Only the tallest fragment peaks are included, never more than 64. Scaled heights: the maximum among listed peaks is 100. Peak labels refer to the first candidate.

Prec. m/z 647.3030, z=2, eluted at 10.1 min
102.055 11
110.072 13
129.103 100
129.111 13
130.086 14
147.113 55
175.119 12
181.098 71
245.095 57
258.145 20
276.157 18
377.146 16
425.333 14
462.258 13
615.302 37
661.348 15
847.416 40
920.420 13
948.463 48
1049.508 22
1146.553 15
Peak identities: 147.113 -> y1, 276.157 -> y2, 462.258 -> y4, 661.348 -> y6, 847.416 -> y8, 948.463 -> y9, 1049.508 -> y10, 1146.553 -> y11, 245.095 -> b2, 129.103 -> y1-H2O, 130.086 -> y1-NH3, 258.145 -> y2-H2O, 181.098 -> b2-CH4SO, 615.302 -> prec-CH4SO 2+, 102.055 -> Imm-E
Leading candidate: M(+15.99)PTTGEQASVEK - 0.99
Molecular formula: C52H88N14O22S | Calculated mass: 1292.5918 Da | Share of listed intensity explained: 87% | Backbone bonds with an ion: 8 of 11 | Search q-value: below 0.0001 | Species: Myxococcus xanthus | Order taken from the database: G5-E6, Q7-A8, S9-V10

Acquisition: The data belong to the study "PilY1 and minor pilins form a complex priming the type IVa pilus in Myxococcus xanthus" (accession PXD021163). The sample comes from Myxococcus xanthus DK 1622. Sample conditions: strain: DK1622 derivative. Digest: trypsin. MS instrument: Q Exactive.